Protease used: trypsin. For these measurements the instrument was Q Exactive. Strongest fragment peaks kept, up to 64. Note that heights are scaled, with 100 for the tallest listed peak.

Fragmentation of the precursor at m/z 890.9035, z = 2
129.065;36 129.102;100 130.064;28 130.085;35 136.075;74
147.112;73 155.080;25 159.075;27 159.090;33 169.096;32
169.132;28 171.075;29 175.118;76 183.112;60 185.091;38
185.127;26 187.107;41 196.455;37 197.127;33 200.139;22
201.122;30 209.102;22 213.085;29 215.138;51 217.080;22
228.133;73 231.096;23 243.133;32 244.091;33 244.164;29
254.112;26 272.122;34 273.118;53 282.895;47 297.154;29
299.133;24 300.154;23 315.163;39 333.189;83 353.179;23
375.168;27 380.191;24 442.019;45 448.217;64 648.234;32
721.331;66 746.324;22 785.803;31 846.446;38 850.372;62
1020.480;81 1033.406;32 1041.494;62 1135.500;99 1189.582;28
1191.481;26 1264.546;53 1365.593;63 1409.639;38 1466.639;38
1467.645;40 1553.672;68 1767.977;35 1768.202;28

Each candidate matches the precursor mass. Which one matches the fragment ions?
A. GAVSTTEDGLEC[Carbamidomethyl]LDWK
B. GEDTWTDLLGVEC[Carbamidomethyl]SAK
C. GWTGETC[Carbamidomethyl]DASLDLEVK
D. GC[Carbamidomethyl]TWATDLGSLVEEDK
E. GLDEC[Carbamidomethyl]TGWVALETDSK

GAVSTTEDGLEC[Carbamidomethyl]LDWK, choice A. Matching the b and y ions to the spectrum gives 14 for A, 1 for B, 1 for C, 1 for D and 1 for E.

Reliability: secure, 99%
Marked peaks:
ion	m/z
b2+	129.065
y1-H2O+	129.102
y1-NH3+	130.085
y1+	147.112
W immonium	159.090
a3+	200.139
b3+	228.133
b4-H2O+	297.154
internal-GLE	300.154
b4+	315.163
y2+	333.189
y3+	448.217
y5+	721.331
y6+	850.372
y8+	1020.480
y9+	1135.500
y10+	1264.546
y11+	1365.593
y12+	1466.639
y12+ isotope	1467.645
y13+	1553.672